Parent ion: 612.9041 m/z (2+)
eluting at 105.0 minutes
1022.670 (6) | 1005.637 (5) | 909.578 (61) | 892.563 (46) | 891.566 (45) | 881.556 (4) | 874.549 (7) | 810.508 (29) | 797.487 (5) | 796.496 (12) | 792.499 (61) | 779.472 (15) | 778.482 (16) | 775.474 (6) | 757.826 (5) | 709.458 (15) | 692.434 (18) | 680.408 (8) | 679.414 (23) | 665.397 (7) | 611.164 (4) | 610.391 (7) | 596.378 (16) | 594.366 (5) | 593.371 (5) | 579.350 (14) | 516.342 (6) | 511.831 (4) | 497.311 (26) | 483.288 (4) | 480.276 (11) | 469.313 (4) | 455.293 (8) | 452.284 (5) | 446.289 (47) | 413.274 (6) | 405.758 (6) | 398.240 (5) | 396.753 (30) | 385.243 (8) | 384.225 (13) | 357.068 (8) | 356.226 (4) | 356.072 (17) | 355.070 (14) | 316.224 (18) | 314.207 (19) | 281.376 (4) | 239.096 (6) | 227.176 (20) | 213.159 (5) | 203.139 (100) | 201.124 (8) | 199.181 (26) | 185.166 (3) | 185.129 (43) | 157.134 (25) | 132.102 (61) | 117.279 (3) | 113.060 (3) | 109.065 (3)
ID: LLGNVLVTVLAI (99%)
Modifications: none
Theoretical neutral mass: 1223.7853 Da
Mass error: +6.8 ppm
Matched intensity: 67%
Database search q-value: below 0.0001
Observed mass: 1223.794 Da
Specificity: one end was not made by the enzyme
Peak identities:
132.102,y1
203.139,y2
316.224,y3
516.342,y5
227.176,b2
398.240,b4
497.311,b5
610.391,b6
709.458,b7
810.508,b8
909.578,b9
1022.670,b10
185.129,y2-18
480.276,b5-17
593.371,b6-17
692.434,b7-17
792.499,b8-18
891.566,b9-18
892.563,b9-17
1005.637,b10-17
199.181,a2
469.313,a5
185.166,VL-28 internal
201.124,VT internal
213.159,VL internal
314.207,LVT internal
384.225,LGNV internal
385.243,TVLA internal
413.274,VLVT internal

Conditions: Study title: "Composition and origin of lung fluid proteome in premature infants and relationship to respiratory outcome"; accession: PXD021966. This one is from Homo sapiens. Recorded for this sample: material: tracheal aspirate; clinical group: intubated premature infant with lung injury. Digestion of the proteins employed trypsin. Instrument: Q Exactive (fragmentation by HCD).